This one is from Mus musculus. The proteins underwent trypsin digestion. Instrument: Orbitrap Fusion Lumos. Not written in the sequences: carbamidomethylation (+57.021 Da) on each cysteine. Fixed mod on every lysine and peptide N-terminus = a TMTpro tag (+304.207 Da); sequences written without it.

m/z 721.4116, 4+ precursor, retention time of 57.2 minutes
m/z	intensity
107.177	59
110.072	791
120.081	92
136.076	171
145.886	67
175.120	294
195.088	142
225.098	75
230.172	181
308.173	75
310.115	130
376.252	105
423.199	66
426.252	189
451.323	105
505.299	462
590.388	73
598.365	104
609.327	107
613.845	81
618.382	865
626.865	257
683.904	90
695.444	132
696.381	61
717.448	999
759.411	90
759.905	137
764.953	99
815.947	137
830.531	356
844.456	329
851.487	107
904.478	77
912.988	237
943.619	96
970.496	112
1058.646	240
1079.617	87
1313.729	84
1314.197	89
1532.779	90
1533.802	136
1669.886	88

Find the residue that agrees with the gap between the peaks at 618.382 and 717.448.
Observed difference: 99.066. Matching residue: valine (V). Residue mass: 99.068.

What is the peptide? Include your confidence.
AELVLLDHGLYQFLDEKDR
Estimated probability: 90%

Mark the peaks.
110.072 imm. H, 120.081 imm. F, 136.076 imm. Y, 175.120 y1, 195.088 int HG, 308.173 int HGL, 310.115 int DHG, 376.252 b1, 423.199 int LDHG, 426.252 y4²⁺, 505.299 b2, 590.388 a3, 598.365 b8²⁺, 613.845 y7²⁺, 618.382 b3, 626.865 b9²⁺, 717.448 b4, 759.411 y9²⁺, 764.953 b11²⁺, 815.947 y10²⁺, 830.531 b5, 844.456 y11²⁺, 851.487 y4, 904.478 y12-NH3²⁺, 912.988 y12²⁺, 943.619 b6, 970.496 y13²⁺, 1058.646 b7, 1079.617 y6, 1669.886 y11-H2O

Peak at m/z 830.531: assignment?
You are looking at b5 at m/z 830.531, which corresponds to the first 5 residues (AELVL), charge 1+.

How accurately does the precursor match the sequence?
The theoretical value, m/z 721.4031, yields a relative error of +11.7 ppm.

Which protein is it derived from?
Uncharacterized aarF domain-containing protein kinase 5 (Adck5, Q80V03), residues 376 to 394.

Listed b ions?
b1, b2, b3, b4, b5, b6, b7, b8, b9 and b11.